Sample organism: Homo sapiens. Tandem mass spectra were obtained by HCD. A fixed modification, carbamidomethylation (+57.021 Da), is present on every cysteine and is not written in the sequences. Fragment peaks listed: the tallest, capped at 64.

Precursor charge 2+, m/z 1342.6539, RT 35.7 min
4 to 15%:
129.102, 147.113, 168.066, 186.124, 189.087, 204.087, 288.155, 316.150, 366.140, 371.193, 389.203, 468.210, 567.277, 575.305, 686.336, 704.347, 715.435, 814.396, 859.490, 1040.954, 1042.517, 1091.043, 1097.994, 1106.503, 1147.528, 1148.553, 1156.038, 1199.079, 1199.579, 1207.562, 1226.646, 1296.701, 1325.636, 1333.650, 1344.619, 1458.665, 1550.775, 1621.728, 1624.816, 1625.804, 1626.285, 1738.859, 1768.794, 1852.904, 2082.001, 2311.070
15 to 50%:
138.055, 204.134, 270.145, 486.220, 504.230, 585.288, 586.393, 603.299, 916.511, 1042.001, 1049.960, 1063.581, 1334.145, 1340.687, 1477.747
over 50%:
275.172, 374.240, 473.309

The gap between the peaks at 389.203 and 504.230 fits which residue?
The two peaks differ by 115.027; this matches aspartate (D), residue mass 115.027.

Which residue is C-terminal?
That is lysine (K).

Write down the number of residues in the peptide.
25 amino acid residues.

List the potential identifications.
- TSVTDVTQNNFHNYFGGSEIVVAGK, probability 99%

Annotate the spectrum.
275.172 is y3, 374.240 is y4, 473.309 is y5, 204.134 is y2, 1334.145 is precursor-NH3(2+), 916.511 is y10, 504.230 is b5, 585.288 is b6-H2O, 1340.687 is y13, 1063.581 is y11, 1477.747 is y14, 270.145 is b3-H2O, 603.299 is b6, 586.393 is y6, 1049.960 is b19(2+), 486.220 is b5-H2O, 1040.954 is b19-H2O(2+), 129.102 is y1-H2O, 1621.728 is b14, 1226.646 is y12, 1199.579 is y22(2+)+i, 1768.794 is b15, 1344.619 is b12, 1091.043 is y20(2+), 147.113 is y1, 1333.650 is precursor-H2O(2+), 1458.665 is b13, 1106.503 is b20(2+), 316.150 is int VTD, 1852.904 is y17, 288.155 is b3, 704.347 is b7, 389.203 is b4, 2082.001 is y19, 859.490 is y9, 186.124 is y2-H2O, 686.336 is b7-H2O, 1097.994 is b20-NH3(2+), 1199.079 is y22(2+), 814.396 is b8-H2O, 1624.816 is y15, 189.087 is b2, 1147.528 is b21-NH3(2+), 2311.070 is b21, 715.435 is y7, 1738.859 is y16, 1207.562 is b11, 575.305 is a6, 1156.038 is b21(2+), 371.193 is b4-H2O, 1148.553 is y21(2+)

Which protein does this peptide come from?
Inter-alpha-trypsin inhibitor heavy chain H2 (ITIH2, P19823), residues 508 to 532.

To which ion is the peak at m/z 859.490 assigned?
Assignment for m/z 859.490: y9, i.e. the last 9 residues (GSEIVVAGK), charge 1+.